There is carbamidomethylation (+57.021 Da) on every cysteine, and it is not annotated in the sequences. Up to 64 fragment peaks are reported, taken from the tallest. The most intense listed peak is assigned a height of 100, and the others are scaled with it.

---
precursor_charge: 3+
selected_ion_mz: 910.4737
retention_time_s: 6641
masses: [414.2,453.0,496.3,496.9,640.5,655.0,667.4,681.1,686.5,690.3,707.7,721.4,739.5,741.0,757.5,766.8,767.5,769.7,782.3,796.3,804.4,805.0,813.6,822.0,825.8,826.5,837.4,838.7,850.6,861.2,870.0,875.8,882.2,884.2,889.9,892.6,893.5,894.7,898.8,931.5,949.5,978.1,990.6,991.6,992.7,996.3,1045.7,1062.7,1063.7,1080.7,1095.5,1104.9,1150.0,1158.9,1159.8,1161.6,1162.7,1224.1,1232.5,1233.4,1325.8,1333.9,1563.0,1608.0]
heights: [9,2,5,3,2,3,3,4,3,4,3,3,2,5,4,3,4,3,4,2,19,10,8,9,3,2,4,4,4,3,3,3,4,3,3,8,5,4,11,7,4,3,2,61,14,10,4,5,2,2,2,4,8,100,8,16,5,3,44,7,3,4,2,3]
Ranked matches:
1. EHFPEVEVISGTATAGIPHAAFIAEK[Label:13C(6)15N(2)] - high, 99%
Molecular formula: C118[13C]6H189N29[15N]2O38
Theoretical neutral mass: 2728.3952 Da
Precursor mass error: +1.5 ppm
Assignments: y6 686.5; y7 757.5; y9 991.6; y11 1161.6; y13 1333.9; y13^2+ 667.4; y16 1563.0; y18^2+ 882.2; y19^2+ 931.5; y20^2+ 996.3; y21^2+ 1045.7; y23^2+ 1158.9; y24^2+ 1232.5; y24^3+ 822.0; b3 414.2; b9 1080.7; b12 1325.8; b16^2+ 813.6; b17^2+ 870.0; b6-H2O 721.4; b8-H2O 949.5; b9-H2O 1062.7; b16-H2O^2+ 804.4; y23-H2O^2+ or y23-NH3^2+ 1150.0; y9 13C 992.7; b9-H2O 13C 1063.7; y11 13C 1162.7

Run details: Material from Staphylococcus aureus subsp. aureus str. Newman was analysed. Peptides were produced with trypsin as the protease. Fragmentation type: CID. The fragment scans are low resolution (about ±0.5 m/z).